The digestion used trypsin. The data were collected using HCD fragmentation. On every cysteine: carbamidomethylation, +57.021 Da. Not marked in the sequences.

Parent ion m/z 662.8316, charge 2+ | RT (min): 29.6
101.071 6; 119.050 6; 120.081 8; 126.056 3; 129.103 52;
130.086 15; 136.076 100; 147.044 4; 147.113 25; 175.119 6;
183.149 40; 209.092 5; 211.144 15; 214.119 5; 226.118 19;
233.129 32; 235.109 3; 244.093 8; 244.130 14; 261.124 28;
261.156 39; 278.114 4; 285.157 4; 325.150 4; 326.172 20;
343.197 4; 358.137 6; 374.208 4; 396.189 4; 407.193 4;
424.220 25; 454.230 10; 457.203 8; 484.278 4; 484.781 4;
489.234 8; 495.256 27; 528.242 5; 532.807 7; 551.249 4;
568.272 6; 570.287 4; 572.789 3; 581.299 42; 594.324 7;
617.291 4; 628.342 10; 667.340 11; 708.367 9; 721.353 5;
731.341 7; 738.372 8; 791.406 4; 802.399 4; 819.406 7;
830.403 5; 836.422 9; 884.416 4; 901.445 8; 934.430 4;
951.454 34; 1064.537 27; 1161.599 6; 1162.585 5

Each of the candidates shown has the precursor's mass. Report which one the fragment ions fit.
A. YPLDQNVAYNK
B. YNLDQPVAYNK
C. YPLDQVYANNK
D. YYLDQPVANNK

Choice A, YPLDQNVAYNK.

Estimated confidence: 0.99
Identified fragments: 136.076 -> immonium Y; 129.103 -> y1-H2O; 581.299 -> y10 2+; 183.149 -> int(PL-CO); 261.156 -> y2; 951.454 -> y8; 233.129 -> a2; 261.124 -> b2; 495.256 -> y4; 1064.537 -> y9; 424.220 -> y3; 147.113 -> y1; 326.172 -> int(PLD); 211.144 -> int(PL); 130.086 -> y1-NH3; 244.130 -> y2-NH3; 667.340 -> int(PLDQNV); 454.230 -> int(PLDQ); 836.422 -> y7; 708.367 -> y6; 901.445 -> b8; 244.093 -> int(DQ); 457.203 -> int(DQNV); 489.234 -> b4; 731.341 -> b6; 594.324 -> y5; 819.406 -> y7-NH3; 568.272 -> int(PLDQN); 1161.599 -> y10; 358.137 -> int(DQN); 101.071 -> immonium Q; 830.403 -> b7; 214.119 -> int(NV); 278.114 -> int(YN); 285.157 -> int(NVA); 884.416 -> b8-NH3; 934.430 -> y8-NH3; 617.291 -> b5; 407.193 -> y3-NH3; 374.208 -> b3; 235.109 -> int(AY); 572.789 -> y10-NH3 2+